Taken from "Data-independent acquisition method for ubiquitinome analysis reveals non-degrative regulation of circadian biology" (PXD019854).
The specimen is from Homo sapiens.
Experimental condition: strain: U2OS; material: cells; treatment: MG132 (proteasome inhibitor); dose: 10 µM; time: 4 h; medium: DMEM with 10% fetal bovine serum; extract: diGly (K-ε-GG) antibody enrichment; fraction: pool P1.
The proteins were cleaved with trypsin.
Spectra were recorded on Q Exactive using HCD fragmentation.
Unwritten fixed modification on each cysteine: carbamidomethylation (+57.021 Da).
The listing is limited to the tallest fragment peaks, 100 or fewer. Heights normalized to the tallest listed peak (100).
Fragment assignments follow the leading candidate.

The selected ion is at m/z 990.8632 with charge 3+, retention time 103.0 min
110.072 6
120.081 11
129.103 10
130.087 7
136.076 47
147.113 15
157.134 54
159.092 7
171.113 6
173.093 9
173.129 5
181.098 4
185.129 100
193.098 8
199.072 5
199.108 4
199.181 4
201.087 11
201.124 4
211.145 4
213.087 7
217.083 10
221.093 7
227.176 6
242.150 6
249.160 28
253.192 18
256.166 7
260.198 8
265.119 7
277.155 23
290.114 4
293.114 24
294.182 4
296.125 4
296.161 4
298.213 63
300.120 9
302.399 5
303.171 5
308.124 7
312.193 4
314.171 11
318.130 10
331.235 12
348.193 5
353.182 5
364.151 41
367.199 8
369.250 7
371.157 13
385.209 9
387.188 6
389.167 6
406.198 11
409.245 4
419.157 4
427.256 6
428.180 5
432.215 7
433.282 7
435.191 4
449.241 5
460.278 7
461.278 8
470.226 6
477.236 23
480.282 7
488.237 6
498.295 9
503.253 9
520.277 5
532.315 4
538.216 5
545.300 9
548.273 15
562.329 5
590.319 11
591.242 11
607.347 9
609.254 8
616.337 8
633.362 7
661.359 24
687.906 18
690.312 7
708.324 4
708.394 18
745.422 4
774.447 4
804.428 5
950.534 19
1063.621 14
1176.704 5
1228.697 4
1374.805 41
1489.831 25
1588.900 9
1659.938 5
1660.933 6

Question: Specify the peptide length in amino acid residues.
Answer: 26 residues long.

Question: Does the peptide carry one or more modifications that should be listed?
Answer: Yes, the peptide is modified: a diglycine remnant of ubiquitin on K20.

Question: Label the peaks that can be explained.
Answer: 147.113 [y1 +K]; 260.198 [y2 +L]; 331.235 [y3 +A]; 460.278 [y4 +E]; 607.347 [y5 +F]; 708.394 [y6 +T]; 950.534 [y7 +K(+114.04)]; 1063.621 [y8 +L]; 532.315 [y8^2+]; 1176.704 [y9 +L]; 1374.805 [y11 +PT]; 687.906 [y11^2+]; 1489.831 [y12 +D]; 745.422 [y12^2+]; 1588.900 [y13 +V]; 1659.938 [y14 +A]; 185.129 [b2 +AL]; 298.213 [b3 +L]; 461.278 [b4 +Y]; 590.319 [b5 +E]; 661.359 [b6 +A]; 774.447 [b7 +I]; 129.103 [y1-H2O]; 130.087 [y1-NH3]; 157.134 [a2]; 433.282 [a4]; 562.329 [a5]; 633.362 [a6]; 171.113 [int(IG)]; 173.093 [int(TA)]; 181.098 [int(PT-H2O)]; 193.098 [int(GY-CO)]; 199.072 [int(SE-H2O)]; 199.108 [int(PT)]; 199.181 [int(LL-CO)]; 201.087 [int(EA)]; 213.087 [int(DP)]; 217.083 [int(SE)]; 221.093 [int(GY)]; 227.176 [int(LL)]; 242.150 [int(AIG)]; 249.160 [int(LY-CO)]; 265.119 [int(YE-CO)]; 277.155 [int(LY)]; 290.114 [int(GYS-H2O)]; 293.114 [int(YE)]; 294.182 [int(PTL-H2O)]; 296.161 [int(EAI-H2O)]; 300.120 [int(SET-H2O)]; 308.124 [int(GYS)]; 312.193 [int(PTL)]; 314.171 [int(EAI)]; 318.130 [int(SET)]; 364.151 [int(YEA)]; 387.188 [int(TAVD)]; 389.167 [int(SETA)]; 406.198 [int(LYE)]; 477.236 [int(LYEA)]; 120.081 [Imm-F]; 136.076 [Imm-Y]; 1660.933 [y14 13C]

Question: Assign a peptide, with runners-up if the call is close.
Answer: ALLYEAIGYSETAVDPTLLK(+114.04)TFEALK - 99%